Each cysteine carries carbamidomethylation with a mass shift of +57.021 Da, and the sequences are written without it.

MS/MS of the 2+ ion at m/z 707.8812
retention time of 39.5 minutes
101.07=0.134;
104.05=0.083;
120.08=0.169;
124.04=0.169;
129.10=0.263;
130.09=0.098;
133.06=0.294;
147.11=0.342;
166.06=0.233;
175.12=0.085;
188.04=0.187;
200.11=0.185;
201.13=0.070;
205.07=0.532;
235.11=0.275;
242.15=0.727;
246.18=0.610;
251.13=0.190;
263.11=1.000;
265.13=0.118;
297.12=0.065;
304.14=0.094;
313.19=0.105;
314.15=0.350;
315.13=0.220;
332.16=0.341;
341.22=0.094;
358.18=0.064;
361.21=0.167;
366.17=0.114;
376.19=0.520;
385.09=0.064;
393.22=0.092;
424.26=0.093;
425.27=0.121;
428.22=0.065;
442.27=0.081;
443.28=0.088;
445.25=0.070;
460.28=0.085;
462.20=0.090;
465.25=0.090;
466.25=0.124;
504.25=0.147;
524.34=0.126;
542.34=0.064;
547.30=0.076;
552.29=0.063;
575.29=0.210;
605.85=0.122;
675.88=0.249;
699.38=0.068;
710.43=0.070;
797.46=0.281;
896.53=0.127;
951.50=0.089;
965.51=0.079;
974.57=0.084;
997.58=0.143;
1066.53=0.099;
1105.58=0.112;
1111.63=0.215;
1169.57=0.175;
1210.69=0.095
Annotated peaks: [(147.11, "y(1) +K"), (246.18, "y(2) +V"), (361.21, "y(3) +D"), (460.28, "y(4) +V"), (710.43, "y(6) +HL"), (797.46, "y(7) +S"), (896.53, "y(8) +V"), (997.58, "y(9) +T"), (1111.63, "y(10) +N"), (1210.69, "y(11) +V"), (605.85, "y(11)^2"), (205.07, "b(2) +GM[Oxidation]"), (304.14, "b(3) +V"), (1169.57, "b(11)"), (129.10, "y(1)-H2O"), (130.09, "y(1)-NH3"), (442.27, "y(4)-H2O"), (1105.58, "b(11)-CH4SO"), (675.88, "p-CH4SO^2"), (104.05, "M immonium")]
Peptide matches:
#1 GM[Oxidation]VNTVSHLVDVK, very strong
Molecular formula: C60H103N17O20S; Mass error: +13.6 ppm; Explained intensity: 34%; Bond coverage: 10 of 12; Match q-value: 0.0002; Taxon: Carnobacterium maltaromaticum; Observed mass: 1413.748 Da; Residues whose order the peaks leave open: G1-M2, H8-L9

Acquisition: Experimental condition: material: bacterial cells; medium: meat simulation medium; time: exponential growth phase. Digestion enzyme: trypsin. The measurements used Q Exactive HF-X as the mass spectrometer and HCD for fragmentation.